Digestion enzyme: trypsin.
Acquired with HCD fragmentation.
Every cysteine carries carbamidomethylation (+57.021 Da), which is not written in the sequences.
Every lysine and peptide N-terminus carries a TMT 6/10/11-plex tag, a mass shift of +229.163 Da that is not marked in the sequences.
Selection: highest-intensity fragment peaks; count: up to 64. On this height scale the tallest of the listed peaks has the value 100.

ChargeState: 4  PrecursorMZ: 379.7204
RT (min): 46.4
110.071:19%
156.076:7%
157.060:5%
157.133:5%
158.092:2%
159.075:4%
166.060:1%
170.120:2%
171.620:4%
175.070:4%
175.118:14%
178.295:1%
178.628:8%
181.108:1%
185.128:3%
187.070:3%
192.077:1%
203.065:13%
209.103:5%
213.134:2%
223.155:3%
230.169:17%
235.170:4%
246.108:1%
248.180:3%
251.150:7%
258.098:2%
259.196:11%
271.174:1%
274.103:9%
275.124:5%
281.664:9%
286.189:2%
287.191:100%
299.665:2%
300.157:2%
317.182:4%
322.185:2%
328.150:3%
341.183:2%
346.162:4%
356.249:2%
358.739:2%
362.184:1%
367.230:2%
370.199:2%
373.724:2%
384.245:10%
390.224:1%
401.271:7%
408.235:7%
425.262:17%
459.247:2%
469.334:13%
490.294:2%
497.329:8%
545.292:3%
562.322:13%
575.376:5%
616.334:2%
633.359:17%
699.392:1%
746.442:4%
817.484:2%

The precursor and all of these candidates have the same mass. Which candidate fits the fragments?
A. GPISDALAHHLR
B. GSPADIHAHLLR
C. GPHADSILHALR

Candidate A. Matched b and y ions by option: 14 for A, 4 for B and 3 for C.

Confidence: near certain
Fragment ions: y1 (175.118); y3 (425.262); y3^2+ (213.134); y4 (562.322); y4^2+ (281.664); y5 (633.359); y5^2+ (317.182); y6 (746.442); y6^2+ (373.724); y7 (817.484); b1 (287.191); b2 (384.245); b3 (497.329); b5 (699.392); y1-17 (158.092); y2-17 (271.174); y3-17 (408.235); y4-17 (545.292); y5-17 (616.334); a1 (259.196); a2 (356.249); a3 (469.334); internal AL-28 (157.133); internal DA-28 (159.075); internal SD-28 (175.070); internal AH-28 (181.108); internal AL (185.128); internal DA (187.070); internal SD (203.065); internal AH (209.103); internal HL-28 (223.155); internal HL (251.150); internal SDA (274.103); internal HH (275.124); internal DAL (300.157); internal LAH (322.185); internal AHH (346.162); internal LAHH (459.247); immonium H (110.071); tag ion (230.169)